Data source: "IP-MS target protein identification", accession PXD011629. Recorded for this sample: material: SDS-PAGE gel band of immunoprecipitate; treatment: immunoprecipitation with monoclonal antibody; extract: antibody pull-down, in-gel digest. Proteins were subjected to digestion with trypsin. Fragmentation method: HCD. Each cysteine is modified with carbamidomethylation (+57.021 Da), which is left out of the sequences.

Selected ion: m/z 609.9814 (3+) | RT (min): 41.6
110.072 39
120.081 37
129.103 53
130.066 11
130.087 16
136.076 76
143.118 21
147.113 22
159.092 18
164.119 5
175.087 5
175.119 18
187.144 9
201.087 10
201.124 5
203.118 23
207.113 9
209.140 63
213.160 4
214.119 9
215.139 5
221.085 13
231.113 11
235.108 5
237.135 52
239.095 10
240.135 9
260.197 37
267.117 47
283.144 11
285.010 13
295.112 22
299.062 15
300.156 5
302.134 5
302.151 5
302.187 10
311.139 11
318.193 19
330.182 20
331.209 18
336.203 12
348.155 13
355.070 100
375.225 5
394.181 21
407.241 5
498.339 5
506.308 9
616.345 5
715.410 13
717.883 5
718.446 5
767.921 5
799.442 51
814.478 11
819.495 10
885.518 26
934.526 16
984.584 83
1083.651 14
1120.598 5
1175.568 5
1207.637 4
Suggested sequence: M(+15.99)FVGGLSWDTSKKDLK (99%)
Mods: oxidation on M1; Elemental formula: C82H130N20O25S; Calculated monoisotopic mass: 1826.9237 Da; Precursor error: -0.7 ppm; Matched intensity: 30%; Backbone bonds with an ion: 10 of 15; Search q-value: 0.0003
Identified fragments: 147.113 y1; 260.197 y2; 375.225 y3; 718.446 y6; 819.495 y7; 934.526 y8; 1120.598 y9; 1207.637 y10; 717.883 y13^2; 295.112 b2; 394.181 b3; 129.103 y1-H2O; 130.087 y1-NH3; 231.113 b2-CH4SO; 330.182 b3-CH4SO; 267.117 a2; 214.119 int(VGG); 120.081 Imm-F; 159.092 Imm-W